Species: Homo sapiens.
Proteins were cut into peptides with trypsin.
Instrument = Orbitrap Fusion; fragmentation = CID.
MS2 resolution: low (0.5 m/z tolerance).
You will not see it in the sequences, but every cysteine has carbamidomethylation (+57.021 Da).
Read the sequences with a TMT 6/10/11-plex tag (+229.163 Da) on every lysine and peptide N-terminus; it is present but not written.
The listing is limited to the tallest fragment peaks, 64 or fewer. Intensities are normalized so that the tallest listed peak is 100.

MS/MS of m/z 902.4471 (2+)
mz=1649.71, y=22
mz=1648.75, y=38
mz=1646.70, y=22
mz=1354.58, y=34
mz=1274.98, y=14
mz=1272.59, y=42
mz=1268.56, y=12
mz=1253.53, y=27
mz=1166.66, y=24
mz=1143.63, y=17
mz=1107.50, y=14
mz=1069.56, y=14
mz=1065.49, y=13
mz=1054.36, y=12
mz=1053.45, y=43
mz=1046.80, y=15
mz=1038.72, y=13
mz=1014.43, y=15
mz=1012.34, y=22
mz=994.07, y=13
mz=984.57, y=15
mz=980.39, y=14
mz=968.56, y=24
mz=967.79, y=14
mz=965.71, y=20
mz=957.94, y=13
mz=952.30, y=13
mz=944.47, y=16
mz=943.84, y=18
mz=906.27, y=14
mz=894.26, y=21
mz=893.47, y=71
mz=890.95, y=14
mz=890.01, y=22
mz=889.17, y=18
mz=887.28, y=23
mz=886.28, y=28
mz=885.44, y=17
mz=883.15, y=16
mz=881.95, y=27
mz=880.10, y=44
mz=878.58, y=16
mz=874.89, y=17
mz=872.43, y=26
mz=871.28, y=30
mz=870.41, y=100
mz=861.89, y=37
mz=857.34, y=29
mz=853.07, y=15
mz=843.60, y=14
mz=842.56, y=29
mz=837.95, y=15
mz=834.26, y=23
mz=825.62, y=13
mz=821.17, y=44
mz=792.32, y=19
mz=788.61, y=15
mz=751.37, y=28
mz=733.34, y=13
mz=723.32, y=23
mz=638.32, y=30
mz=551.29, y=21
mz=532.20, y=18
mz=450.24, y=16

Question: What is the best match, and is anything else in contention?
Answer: GYTSIFNMETQQR
Estimated probability: 0.99

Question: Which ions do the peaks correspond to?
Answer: b2 450.24, y4 532.20, b3 551.29, b4 638.32, a5 723.32, b5-H2O 733.34, b5 751.37, y6 792.32, a6 870.41, prec-H2O++ 893.47, y7 906.27, y8 1053.45, y8 M+1 1054.36, b8 1143.63, y9 1166.66, y10 1253.53, b9 1272.59, y11 1354.58

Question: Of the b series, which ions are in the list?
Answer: b2, b3, b4, b5, b8 and b9.

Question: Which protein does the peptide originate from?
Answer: Striatin (STRN, O43815), residues 637 to 649.